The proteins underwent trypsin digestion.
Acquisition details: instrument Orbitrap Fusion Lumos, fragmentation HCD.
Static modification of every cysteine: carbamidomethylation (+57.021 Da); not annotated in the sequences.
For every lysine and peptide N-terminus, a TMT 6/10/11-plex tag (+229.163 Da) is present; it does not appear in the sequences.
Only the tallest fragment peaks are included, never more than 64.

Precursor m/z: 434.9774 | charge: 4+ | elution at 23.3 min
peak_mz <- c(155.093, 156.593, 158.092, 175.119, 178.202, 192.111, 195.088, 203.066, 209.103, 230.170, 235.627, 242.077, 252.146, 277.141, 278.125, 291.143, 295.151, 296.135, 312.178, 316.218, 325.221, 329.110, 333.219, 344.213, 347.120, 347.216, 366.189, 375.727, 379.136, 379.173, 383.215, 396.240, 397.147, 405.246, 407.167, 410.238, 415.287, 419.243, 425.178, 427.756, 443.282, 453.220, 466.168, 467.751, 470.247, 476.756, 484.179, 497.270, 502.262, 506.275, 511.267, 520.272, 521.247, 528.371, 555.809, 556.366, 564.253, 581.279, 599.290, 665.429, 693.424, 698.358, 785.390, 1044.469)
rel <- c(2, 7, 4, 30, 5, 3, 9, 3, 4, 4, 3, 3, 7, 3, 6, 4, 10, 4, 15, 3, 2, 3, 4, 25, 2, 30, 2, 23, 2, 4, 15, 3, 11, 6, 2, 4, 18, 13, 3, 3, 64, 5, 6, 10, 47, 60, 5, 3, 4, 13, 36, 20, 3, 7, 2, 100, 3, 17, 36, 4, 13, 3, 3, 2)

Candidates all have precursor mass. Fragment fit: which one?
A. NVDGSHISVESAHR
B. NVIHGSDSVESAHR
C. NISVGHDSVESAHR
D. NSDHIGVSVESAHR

NVIHGSDSVESAHR (B). The counts of b and y ions that match are 14 for A, 20 for B, 14 for C and 13 for D.

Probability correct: 0.99
Ion assignments: 156.593: y2++; 158.092: y1-NH3; 175.119: y1; 192.111: y3++; 195.088: internal HG; 203.066: internal SD; 209.103: internal AH; 230.170: intact tag; 235.627: y4++; 291.143: y5-H2O++; 295.151: y2-NH3; 296.135: y11++++; 312.178: y2; 316.218: a1; 344.213: b1; 347.120: internal GSDS; 347.216: b4++; 366.189: y3-NH3; 375.727: b5++; 383.215: y3; 397.147: internal HGSD; 410.238: b6-H2O++; 415.287: a2; 419.243: b6++; 425.178: internal ESAH; 443.282: b2; 453.220: y4-NH3; 467.751: b7-H2O++; 470.247: y4; 476.756: b7++; 511.267: b8-H2O++; 520.272: b8++; 528.371: a3; 556.366: b3; 581.279: y5-H2O; 599.290: y5; 665.429: a4; 693.424: b4; 698.358: y6; 785.390: y7; 1044.469: y10